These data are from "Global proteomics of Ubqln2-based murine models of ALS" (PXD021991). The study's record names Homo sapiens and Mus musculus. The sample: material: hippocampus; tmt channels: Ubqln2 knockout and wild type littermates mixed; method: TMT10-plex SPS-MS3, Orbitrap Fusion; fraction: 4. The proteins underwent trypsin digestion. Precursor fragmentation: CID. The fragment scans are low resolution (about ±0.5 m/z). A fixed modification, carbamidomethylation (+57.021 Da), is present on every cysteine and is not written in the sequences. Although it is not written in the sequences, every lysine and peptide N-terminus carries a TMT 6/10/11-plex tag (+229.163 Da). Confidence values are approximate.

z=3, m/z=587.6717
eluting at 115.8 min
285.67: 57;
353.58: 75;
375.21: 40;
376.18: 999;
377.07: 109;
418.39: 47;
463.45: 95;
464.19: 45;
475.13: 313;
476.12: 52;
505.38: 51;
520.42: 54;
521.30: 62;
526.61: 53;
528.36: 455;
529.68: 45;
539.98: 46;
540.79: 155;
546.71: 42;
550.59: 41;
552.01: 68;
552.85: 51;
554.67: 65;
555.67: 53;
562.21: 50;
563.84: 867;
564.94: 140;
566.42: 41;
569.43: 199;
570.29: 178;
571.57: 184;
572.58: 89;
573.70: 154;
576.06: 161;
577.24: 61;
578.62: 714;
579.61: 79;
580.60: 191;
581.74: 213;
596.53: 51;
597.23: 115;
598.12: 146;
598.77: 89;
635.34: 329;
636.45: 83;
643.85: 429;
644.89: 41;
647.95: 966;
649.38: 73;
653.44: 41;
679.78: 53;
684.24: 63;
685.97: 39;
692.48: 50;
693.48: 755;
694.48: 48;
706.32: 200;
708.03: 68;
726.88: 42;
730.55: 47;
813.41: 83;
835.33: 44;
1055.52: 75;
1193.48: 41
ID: NAGVIELEACVK
Chance of being right: 0.99
Molecular formula: C71[13C]8H135N17[15N]2O23S
Error: +1.4 ppm
Explained intensity: 49%
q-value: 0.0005
Protein match: Trafficking protein particle complex subunit 9 (Trappc9, Q3U0M1)
Protein positions: 339-350
Species: Mus musculus
Precursor neutral mass: 1759.993 Da
Stretches of unproven order: N1-E6
Peak annotations: y1 376.18, y3 635.34, y4 706.32, y4 2+ 353.58, y5 835.33, b6 813.41, b7 2+ 463.45, b8 1055.52, b8 2+ 528.36, b9 2+ 563.84, b10 2+ 643.85, b11 2+ 693.48, y2 or y6 2+ 475.13, precursor-H2O 3+ 581.74, y1 isotope 377.07, y3 isotope 636.45